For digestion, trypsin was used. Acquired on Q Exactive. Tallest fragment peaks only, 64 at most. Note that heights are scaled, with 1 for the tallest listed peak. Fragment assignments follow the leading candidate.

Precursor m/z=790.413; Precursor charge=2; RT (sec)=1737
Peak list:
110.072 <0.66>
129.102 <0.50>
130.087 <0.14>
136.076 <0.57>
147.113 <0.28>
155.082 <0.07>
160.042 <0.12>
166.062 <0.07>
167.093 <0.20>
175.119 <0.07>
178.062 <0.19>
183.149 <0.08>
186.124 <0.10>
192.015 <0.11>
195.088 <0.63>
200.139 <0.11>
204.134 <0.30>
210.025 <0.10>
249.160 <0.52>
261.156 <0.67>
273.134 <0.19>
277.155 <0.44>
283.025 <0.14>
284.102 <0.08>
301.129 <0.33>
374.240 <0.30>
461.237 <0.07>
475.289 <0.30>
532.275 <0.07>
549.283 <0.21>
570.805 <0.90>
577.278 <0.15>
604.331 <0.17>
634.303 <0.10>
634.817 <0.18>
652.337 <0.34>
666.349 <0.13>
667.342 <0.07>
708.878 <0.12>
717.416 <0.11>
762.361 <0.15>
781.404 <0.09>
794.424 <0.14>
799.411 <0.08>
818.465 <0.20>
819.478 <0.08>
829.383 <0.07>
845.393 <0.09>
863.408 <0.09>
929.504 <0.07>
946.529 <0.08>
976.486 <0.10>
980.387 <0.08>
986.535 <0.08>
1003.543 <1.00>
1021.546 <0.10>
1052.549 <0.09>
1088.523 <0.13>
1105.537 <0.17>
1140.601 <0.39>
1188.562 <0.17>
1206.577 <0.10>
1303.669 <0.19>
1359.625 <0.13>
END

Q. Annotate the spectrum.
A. 147.113 [y1], 204.134 [y2], 261.156 [y3], 374.240 [y4], 475.289 [y5], 604.331 [y6], 717.416 [y7], 818.465 [y8], 946.529 [y9], 1003.543 [y10], 1140.601 [y11], 570.805 [y11²⁺], 1303.669 [y12], 652.337 [y12²⁺], 708.878 [y13²⁺], 277.155 [b2], 577.278 [b4], 634.303 [b5], 762.361 [b6], 863.408 [b7], 976.486 [b8], 1105.537 [b9], 1206.577 [b10], 129.102 [y1-H2O], 130.087 [y1-NH3], 186.124 [y2-H2O], 929.504 [y9-NH3], 845.393 [b7-H2O], 1188.562 [b10-H2O], 249.160 [a2], 549.283 [a4], 781.404 [p-H2O²⁺], 167.093 [internal-HG-CO], 195.088 [internal-HG], 273.134 [internal-YH-CO], 301.129 [internal-YH], 110.072 [H immonium], 136.076 [Y immonium]

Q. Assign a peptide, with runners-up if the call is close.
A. YLYHGQTLETLGGK (99%)

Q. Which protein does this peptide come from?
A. Transforming growth factor-beta-induced protein ig-h3 (TGFBI, Q15582), residues 448 to 461.

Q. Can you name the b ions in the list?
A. b2, b4, b5, b6, b7, b8, b9 and b10.